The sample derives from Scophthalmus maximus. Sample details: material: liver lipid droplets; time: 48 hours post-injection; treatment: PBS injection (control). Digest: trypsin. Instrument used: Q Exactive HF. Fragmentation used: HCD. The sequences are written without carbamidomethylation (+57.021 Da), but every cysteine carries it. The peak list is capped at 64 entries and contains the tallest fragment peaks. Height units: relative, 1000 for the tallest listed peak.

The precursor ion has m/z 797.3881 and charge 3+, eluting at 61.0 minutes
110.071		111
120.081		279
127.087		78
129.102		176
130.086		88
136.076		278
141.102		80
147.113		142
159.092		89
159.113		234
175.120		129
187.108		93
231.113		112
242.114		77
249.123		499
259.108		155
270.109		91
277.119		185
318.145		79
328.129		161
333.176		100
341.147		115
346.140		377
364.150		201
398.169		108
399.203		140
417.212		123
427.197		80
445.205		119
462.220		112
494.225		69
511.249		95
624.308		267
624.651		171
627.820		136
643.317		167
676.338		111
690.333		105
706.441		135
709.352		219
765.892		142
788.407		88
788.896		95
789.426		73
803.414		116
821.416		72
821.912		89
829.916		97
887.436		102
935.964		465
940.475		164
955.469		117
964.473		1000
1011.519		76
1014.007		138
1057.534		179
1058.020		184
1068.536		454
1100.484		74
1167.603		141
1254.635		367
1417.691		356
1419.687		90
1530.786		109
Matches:
1. EFSVGPDQLYSVGAHLEVEADK, confident, 99%
Modifications: none | Molecular formula: C106H160N26O37 | Monoisotopic mass: 2389.1438 Da | Error: -0.5 ppm | Share of listed intensity explained: 74% | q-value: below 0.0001 | Order not fixed by the main ion series: E1-F2, E17-V18, A20-D21
Peaks accounted for:
y1	147.113
y3	333.176
y4	462.220
y6	690.333
y7	803.414
y8	940.475
y9	1011.519
y10	1068.536
y11	1167.603
y12	1254.635
y12^2	627.820
y13	1417.691
y13^2	709.352
y14	1530.786
y14^2	765.892
y15^2	829.916
y16^2	887.436
y17^2	935.964
y18^2	964.473
y19^2	1014.007
y19^3	676.338
y20^2	1057.534
b2	277.119
b3	364.150
y1-18	129.102
y1-17	130.086
y15-17^2	821.416
b2-18	259.108
b3-18	346.140
b4-18	445.205
a2	249.123
internal-SV-28	159.113
internal-SV	187.108
internal-GPD	270.109
internal-PDQ	341.147
internal-GPDQ	398.169
imm(H)	110.071
imm(F)	120.081
imm(Y)	136.076
y15-17^2 M+1	821.912